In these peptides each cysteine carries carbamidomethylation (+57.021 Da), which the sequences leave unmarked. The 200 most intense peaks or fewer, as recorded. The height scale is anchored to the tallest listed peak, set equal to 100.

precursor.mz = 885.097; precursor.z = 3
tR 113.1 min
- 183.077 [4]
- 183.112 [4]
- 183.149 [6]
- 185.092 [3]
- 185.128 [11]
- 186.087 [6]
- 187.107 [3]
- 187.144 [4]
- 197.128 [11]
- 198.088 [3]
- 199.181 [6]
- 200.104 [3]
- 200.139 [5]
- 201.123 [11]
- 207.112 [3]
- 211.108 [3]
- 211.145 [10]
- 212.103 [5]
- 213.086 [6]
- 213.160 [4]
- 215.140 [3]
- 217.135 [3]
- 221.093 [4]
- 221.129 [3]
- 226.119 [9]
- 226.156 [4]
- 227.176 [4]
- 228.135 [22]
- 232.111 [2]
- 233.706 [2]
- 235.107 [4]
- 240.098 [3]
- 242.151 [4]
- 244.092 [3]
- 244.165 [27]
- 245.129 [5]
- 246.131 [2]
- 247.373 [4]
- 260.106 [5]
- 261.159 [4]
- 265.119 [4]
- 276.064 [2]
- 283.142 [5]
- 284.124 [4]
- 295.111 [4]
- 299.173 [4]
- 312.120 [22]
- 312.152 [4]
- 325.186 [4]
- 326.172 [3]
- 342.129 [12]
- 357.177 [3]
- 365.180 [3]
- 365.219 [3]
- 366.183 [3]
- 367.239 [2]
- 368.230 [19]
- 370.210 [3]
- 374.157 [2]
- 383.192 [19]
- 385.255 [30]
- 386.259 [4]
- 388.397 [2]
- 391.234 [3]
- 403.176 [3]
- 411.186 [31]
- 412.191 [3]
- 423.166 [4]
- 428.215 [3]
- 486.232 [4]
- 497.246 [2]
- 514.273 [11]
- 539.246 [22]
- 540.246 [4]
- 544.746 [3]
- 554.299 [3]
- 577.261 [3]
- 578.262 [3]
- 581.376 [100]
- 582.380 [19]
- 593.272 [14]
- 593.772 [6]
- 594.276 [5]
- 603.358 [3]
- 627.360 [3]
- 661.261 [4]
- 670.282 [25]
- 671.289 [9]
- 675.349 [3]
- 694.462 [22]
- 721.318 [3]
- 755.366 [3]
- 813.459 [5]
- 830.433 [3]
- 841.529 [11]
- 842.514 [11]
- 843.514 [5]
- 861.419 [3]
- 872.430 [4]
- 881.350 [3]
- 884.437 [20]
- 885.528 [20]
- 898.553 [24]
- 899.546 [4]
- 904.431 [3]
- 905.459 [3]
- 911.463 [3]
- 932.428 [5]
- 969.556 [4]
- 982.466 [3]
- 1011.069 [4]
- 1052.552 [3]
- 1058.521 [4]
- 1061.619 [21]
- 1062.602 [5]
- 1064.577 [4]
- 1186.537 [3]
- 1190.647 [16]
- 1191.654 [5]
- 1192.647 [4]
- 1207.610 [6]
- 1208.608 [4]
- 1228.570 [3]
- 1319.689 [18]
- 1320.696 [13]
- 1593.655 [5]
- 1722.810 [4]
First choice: [-17.0265]-QAEVQMYVCNKEEYGFLPVPLR [0.99]
Modified residues: cyclisation to pyroglutamate on the N-terminus
Formula: C120H181N29O35S2
Intensity explained: 55%
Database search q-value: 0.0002
From protein: Procollagen galactosyltransferase 1 (COLGALT1, Q8NBJ5)
Protein positions: 275-296
Precursor neutral mass: 2652.269 Da
Order taken from the database: Q1-A2, Y7-V8, C9-K11, P18-V19, P20-R22
Annotated peaks: y3 = 385.255; y5 = 581.376; y6 = 694.462; y7 = 841.529; y8 = 898.553; y9 = 1061.619; y10 = 1190.647; y11 = 1319.689; b2 = 183.077; b3 = 312.120; b4 = 411.186; b5 = 539.246; b6 = 670.282; b8 = 932.428; y3-NH3 = 368.230; a3 = 284.124; a4 = 383.192; internal LP-CO = 183.149; internal PV = 197.128; internal VQ-CO = 200.139; internal LP = 211.145; internal YG = 221.093; internal VQ = 228.135; internal QM-CO = 232.111; internal QM = 260.106; internal FL = 261.159; internal MY = 295.111; internal EVQ = 357.177; internal CNK = 403.176; internal QMY = 423.166; internal AEVQ = 428.215; y3 iso1 = 386.259; b4 iso1 = 412.191; b5 iso1 = 540.246; y5 iso1 = 582.380; b6 iso1 = 671.289; y10 iso1 = 1191.654; y11 iso1 = 1320.696

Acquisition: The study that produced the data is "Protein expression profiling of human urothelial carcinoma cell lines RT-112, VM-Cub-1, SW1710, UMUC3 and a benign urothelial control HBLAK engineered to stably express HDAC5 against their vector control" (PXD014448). Species: Homo sapiens. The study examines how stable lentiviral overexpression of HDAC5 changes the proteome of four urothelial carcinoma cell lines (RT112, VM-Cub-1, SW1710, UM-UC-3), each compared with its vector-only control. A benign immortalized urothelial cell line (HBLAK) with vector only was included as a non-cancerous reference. Sample conditions: strain: VM-CUB-1; material: cultured cells; genotype: HDAC5 overexpression (lentiviral); health: urothelial carcinoma; medium: DMEM GlutaMAX with 10% fetal calf serum. Digestion was done with trypsin. Setup: Q Exactive, HCD.